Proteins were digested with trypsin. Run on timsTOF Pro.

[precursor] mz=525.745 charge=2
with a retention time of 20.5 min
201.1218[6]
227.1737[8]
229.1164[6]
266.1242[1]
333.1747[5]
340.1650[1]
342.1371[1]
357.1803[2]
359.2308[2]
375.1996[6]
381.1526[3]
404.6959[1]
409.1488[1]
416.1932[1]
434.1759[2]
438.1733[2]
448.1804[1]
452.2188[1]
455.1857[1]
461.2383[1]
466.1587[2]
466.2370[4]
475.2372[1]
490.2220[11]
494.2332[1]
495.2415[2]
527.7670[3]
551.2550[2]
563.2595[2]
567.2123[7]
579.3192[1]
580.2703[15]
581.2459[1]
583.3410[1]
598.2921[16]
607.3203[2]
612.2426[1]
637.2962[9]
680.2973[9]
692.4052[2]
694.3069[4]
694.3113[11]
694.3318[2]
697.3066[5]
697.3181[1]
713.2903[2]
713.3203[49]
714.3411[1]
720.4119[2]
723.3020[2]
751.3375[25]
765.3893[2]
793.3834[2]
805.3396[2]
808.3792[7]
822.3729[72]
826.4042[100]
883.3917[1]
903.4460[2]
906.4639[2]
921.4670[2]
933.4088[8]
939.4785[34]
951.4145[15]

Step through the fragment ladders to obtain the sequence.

The precursor at m/z 525.745 with charge 2+ has a neutral mass of 1049.475 Da.

y series, C-terminal residue first, counted from water plus a proton (19.018):
y? 375.1996: +356.1818 = a gap, not read here
y? 490.2220: +115.0224 = D
y? 637.2962: +147.0742 = F
y? 694.3113: +57.0151 = G
y? 751.3375: +57.0262 = G
y? 822.3729: +71.0354 = A
y? 951.4145: +129.0416 = E
Last y ion to whole peptide (MH+): 99.07 = V

b-ion ladder, read starting at the N-terminus, from a single proton (1.007):
b2 229.1164: +228.1091 = a gap that may be D + L/I, or E + V, or M + P (this step gives no order)
b? 357.1803: +128.0639 = a gap that may be Q, or A + G (this step gives no order)
b? 805.3396: +448.1593 = a gap, not read here
Final b -> MH+ less water: 227.13 = a gap that may be A + R, or L/I + N, or Q + V (this step gives no order)

Joining the ladders at b 805.3396 and y 375.1996: 129.05 = E

What the steps support is VEAGGFDE<227.13>; they leave the rest open.

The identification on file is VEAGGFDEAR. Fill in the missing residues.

227.13 = AR (calculated 227.138)
The peptide's calculated mass is 1049.478 Da.

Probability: 0.99
Ions assigned: 822.3729: y8; 751.3375: y7; 951.4145: y9; 490.2220: y4; 694.3113: y6; 637.2962: y5; 933.4088: y9-H2O; 229.1164: b2; 201.1218: a2; 375.1996: y3; 805.3396: b8; 357.1803: b4